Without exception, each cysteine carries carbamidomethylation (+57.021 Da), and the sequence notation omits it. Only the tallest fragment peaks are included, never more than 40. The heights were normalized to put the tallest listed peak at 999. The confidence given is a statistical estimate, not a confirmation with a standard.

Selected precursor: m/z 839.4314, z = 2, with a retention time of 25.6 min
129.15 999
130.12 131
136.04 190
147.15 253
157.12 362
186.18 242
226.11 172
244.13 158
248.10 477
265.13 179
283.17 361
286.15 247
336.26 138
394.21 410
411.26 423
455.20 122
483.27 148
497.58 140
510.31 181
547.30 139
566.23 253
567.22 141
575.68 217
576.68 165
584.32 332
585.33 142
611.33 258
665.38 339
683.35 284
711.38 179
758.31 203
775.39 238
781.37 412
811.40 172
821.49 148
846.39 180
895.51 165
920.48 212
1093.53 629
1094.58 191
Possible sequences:
- GVENGKPTHFTVYTK 99%
Molecular formula: C76H116N20O23; Monoisotopic mass: 1676.8522 Da; Precursor mass error: -2.4 ppm; Backbone bonds with an ion: 11 of 14; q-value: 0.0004; Source protein: Filamin-B (FLNB, O75369); Position in protein: 859-873; Protein's organism: Homo sapiens; Residues the ladder does not order: N4-K6, P7-T8
What each peak is: a2 = 129.15, y9 = 1093.53, y2 = 248.10, y3 = 411.26, y3-NH3 = 394.21, b2 = 157.12, b7-NH3 = 665.38, y5 = 611.33, y1 = 147.15, b3 = 286.15, b9 = 920.48, y6 = 758.31, y9+i = 1094.58, imm Y = 136.04, y4 = 510.31, y14^2 = 811.40, y7 = 895.51, b6 = 585.33, y9^2 = 547.30

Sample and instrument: Source organism: Homo sapiens. The proteins underwent trypsin digestion. Instrument used: Q Exactive HF. Fragmentation used: HCD. Expect fragment mass errors of up to 0.5 m/z.